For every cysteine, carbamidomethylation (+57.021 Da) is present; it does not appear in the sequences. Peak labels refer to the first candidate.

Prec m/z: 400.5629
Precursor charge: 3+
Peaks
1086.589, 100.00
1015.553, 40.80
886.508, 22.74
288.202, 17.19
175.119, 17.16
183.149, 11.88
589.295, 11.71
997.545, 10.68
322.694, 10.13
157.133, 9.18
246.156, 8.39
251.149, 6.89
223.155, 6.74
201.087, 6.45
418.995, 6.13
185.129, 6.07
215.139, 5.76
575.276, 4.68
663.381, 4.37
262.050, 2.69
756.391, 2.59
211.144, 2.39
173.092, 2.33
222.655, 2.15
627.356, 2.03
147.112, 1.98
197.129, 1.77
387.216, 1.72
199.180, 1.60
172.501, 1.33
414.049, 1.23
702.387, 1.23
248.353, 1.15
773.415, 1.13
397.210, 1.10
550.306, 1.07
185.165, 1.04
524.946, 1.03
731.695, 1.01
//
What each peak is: 175.119: y1; 222.655: y3²⁺; 322.694: y5²⁺; 387.216: y6²⁺; 886.508: y7; 1015.553: y8; 1086.589: y9; 185.129: b2; 627.356: y5-NH3; 997.545: y8-H2O; 157.133: a2; 173.092: internal AE-CO; 201.087: internal AE
Interpretation: IAELEAELRR (0.99)
Molecular formula: C51H90N16O17
Calculated monoisotopic mass: 1198.6670 Da
Mass error: -0.1 ppm
Intensity explained: 68%
Backbone bonds with an ion: 7 of 9
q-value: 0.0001
Source protein: Rootletin-like coiled-coil domain-containing protein (lfi-1, A0A5E4LWV7)
Residues: 547-556
Organism: Caenorhabditis elegans
Observed mass: 1198.667 Da
Residues the ladder does not order: A6-E7, L8-R9

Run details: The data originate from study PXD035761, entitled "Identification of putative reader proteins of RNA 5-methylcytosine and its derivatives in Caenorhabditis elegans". The specimen is from Caenorhabditis elegans. Sample conditions: material: whole worm lysate, RNA bait pulldown; time: gravid adult; medium: NGM plates with E. coli HB101. Proteolytic enzyme: trypsin. Data were collected on Q Exactive. Peaks come from MaxQuant's processed lists, in which most multiply charged fragments are given as 1+.